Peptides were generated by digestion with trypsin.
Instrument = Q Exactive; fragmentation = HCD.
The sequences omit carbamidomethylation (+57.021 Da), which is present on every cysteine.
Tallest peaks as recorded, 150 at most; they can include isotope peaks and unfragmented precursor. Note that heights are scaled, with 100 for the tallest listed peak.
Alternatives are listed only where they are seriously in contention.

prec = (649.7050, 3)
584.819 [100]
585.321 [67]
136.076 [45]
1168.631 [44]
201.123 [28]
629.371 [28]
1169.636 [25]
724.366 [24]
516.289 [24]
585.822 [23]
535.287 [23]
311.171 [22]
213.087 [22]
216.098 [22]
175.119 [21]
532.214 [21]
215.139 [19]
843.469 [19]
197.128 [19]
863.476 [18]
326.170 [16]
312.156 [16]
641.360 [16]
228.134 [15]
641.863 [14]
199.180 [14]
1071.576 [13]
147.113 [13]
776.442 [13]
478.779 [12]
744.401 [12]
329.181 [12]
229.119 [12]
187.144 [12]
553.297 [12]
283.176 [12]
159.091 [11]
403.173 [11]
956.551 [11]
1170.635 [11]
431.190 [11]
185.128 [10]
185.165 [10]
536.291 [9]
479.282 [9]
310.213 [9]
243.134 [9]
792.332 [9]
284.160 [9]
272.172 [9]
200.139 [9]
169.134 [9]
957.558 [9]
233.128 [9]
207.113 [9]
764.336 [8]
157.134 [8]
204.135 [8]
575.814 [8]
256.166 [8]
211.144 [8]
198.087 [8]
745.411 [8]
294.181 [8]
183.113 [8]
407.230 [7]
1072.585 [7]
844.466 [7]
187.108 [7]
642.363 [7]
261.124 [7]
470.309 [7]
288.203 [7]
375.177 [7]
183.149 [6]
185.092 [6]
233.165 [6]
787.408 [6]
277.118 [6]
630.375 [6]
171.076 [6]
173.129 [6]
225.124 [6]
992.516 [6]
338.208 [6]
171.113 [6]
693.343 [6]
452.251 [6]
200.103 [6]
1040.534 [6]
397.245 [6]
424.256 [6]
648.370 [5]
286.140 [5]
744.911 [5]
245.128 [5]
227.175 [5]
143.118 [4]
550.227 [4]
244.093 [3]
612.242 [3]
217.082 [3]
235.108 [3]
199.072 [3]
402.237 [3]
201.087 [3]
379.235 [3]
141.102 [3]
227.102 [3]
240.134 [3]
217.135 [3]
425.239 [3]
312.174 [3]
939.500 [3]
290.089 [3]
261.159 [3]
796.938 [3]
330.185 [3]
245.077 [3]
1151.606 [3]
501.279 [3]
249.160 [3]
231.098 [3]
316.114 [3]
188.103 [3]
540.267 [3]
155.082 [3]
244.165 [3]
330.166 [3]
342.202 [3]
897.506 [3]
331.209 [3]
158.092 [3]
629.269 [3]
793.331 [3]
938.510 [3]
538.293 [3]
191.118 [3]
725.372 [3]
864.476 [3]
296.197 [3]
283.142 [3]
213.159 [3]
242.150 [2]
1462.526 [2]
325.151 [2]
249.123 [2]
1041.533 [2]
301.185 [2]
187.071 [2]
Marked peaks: 147.113: y1 +K; 204.135: y2 +G; 402.237: y4 +PT; 629.371: y6 +RA; 744.401: y7 +D; 843.469: y8 +V; 956.551: y9 +I; 478.779: y9^2+; 1071.576: y10 +D; 1168.631: y11 +P; 584.819: y11^2+; 641.360: y12^2+ +I; 225.124: b2 +(-17.03)-QL; 338.208: b3 +I; 452.251: b4 +N; 553.297: b5 +T; 187.108: y2-17; 228.134: y5-18^2+; 1151.606: y11-17; 575.814: y11-18^2+; 796.938: y15-17^2+; 207.113: b2-18; 535.287: b5-18; 863.476: b16-18^2+; 197.128: a2; 310.213: a3; 424.256: a4; 311.171: INT-18 internal; 326.170: IPD internal; 329.181: INT internal; 425.239: PDIV internal; 540.267: PDIVD internal; 312.174: INT-18 internal 13C; 330.185: INT internal 13C; 479.282: y9^2+ 13C; 536.291: b5-18 13C; 585.321: y11^2+ 13C; 585.822: y11^2+ 13C2; 630.375: y6 13C; 641.863: y12^2+ 13C; 642.363: y12^2+ 13C2; 745.411: y7 13C; 844.466: y8 13C; 957.558: y9 13C; 1072.585: y10 13C; 1169.636: y11 13C; 1170.635: y11 13C2
Suggested sequence: (-17.03)-QLINTLIPDIVDRAPTGK
Confidence in the match: 0.99
PTMs: cyclisation to pyroglutamate on the N-terminus
Precursor error: +4.9 ppm
Intensity explained: 48%
Backbone bonds with an ion: 14 of 17
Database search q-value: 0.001